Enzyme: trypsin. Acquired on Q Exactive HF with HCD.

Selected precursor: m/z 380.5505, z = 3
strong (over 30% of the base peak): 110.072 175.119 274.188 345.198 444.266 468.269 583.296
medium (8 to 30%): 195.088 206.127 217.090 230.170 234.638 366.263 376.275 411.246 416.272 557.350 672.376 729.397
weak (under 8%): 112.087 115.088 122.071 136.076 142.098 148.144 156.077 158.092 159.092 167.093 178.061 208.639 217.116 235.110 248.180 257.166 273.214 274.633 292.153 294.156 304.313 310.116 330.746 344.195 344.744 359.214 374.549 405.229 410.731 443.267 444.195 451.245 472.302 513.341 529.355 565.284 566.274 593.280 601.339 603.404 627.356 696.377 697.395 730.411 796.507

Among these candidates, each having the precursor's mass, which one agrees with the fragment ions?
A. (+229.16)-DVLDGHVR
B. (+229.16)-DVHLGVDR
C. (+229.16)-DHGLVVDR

(+229.16)-DVLDGHVR, listed as A. Number of matched b and y ions: 14 for A, 4 for B and 2 for C.

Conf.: high, 99%
Fragment ions: {"immonium H": 110.07, "immonium R-NH3": 112.09, "y1-NH3": 158.09, "int. GH-CO": 167.09, "y1": 175.12, "int. GH": 195.09, "y3²⁺": 206.13, "cleaved tag": 230.17, "y4²⁺": 234.64, "y2": 274.19, "y5²⁺": 292.15, "int. GHV": 294.16, "int. DGH": 310.12, "b1": 345.20, "p-H2O³⁺": 374.55, "y3": 411.25, "a2": 416.27, "b2": 444.27, "y4-NH3": 451.25, "y4": 468.27, "a3": 529.36, "b3": 557.35, "y5-H2O": 565.28, "y5-NH3": 566.27, "y5": 583.30, "b4": 672.38, "y6": 696.38, "b5": 729.40}